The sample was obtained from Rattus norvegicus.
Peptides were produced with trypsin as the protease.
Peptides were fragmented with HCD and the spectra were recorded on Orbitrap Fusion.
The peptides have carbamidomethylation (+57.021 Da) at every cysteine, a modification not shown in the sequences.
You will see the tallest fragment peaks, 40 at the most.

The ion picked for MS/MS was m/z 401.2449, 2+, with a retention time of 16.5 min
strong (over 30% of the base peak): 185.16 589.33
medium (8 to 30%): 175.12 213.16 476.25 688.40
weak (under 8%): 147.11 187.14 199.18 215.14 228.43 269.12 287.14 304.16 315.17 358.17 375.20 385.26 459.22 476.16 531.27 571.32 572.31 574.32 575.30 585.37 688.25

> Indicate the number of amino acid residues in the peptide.
The peptide is 7 residues long.

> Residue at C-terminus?
That is arginine (R).

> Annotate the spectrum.
175.12 is y1 +R, 304.16 is y2 +E, 375.20 is y3 +A, 476.25 is y4 +T, 589.33 is y5 +L, 688.40 is y6 +V, 213.16 is b2 +IV, 287.14 is y2-NH3, 358.17 is y3-NH3, 459.22 is y4-NH3, 571.32 is y5-H2O, 572.31 is y5-NH3, 185.16 is a2, 187.14 is LT-CO internal, 215.14 is LT internal

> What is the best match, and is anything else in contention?
IVLTAER (almost certain, 99%)